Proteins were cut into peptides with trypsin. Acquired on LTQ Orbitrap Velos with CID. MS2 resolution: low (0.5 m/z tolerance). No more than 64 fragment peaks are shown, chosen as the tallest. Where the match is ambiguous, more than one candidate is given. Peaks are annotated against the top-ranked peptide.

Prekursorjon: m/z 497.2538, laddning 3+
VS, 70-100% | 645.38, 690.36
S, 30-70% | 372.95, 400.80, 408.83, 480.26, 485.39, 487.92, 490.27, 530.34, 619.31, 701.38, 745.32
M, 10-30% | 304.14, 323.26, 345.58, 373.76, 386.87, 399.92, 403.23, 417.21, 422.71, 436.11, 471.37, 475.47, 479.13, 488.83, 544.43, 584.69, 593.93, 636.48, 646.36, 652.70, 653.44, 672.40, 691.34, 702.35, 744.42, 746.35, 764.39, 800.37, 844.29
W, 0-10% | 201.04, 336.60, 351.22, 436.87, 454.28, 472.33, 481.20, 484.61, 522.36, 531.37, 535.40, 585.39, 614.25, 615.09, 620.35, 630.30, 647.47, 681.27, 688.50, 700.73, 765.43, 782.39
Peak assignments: y12^2+ = 645.38 | y6 = 690.36 | b7 = 701.38 | b8^2+ = 400.80 | y5 = 619.31 | y4 = 490.27 | b12^2+ = 593.93 | b8 = 800.37 | y6 13C = 691.34 | y2 = 304.14 | y3 = 403.23 | b7 13C = 702.35 | b11^2+ = 544.43 | b2 = 201.04 | b8-H2O = 782.39 | b7^2+ = 351.22 | b5-H2O = 454.28 | b11-H2O^2+ = 535.40 | y5 13C = 620.35
First choice: VTATVNDVAESVER, confident, 99%
Modifications: none | Precursor error: -1.6 ppm | Order not fixed by the main ion series: V1-T2, A3-D7, E13-R14